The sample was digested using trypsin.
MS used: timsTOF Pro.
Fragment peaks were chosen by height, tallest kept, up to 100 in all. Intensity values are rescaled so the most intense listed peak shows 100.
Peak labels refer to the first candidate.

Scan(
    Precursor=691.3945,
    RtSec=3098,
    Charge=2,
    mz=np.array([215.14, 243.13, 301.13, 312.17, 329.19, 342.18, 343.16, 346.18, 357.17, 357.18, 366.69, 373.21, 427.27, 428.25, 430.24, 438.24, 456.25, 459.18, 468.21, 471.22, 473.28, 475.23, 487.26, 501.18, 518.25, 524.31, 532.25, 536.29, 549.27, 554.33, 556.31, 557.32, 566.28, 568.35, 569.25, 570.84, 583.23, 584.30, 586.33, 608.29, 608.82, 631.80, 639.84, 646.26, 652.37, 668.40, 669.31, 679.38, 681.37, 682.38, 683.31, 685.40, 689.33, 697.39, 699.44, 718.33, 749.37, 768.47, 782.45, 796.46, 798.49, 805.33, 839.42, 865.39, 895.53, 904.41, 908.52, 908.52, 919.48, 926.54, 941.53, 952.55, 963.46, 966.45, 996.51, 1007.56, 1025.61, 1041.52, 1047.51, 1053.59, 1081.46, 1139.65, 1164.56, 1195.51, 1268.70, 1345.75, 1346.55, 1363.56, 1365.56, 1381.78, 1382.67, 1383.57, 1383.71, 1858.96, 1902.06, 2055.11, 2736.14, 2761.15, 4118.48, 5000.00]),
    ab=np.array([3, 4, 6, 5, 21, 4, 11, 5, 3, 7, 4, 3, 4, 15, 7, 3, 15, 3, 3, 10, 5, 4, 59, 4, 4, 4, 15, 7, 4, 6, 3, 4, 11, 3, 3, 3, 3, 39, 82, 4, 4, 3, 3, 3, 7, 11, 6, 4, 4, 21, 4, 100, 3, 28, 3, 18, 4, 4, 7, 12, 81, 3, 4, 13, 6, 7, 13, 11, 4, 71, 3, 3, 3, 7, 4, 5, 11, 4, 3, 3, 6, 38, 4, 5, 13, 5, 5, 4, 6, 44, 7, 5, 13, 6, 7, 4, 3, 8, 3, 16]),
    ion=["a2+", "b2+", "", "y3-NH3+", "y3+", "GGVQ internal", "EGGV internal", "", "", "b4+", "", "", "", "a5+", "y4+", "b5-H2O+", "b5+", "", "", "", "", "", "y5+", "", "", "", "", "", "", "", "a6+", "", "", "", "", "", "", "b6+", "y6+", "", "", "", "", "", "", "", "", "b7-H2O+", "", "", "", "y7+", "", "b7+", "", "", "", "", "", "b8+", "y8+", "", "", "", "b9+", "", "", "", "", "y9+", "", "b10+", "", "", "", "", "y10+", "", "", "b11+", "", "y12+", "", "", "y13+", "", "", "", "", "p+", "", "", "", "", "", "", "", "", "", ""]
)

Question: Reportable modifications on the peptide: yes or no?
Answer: No, there is none to report.

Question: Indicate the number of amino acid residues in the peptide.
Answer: The peptide has 14 residues.

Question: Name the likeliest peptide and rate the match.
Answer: LEGGVQIVVGTPGR
Conf.: 99%
Alternatives: none close

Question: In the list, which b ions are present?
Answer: b2, b4, b5, b6, b7, b8, b9, b10 and b11.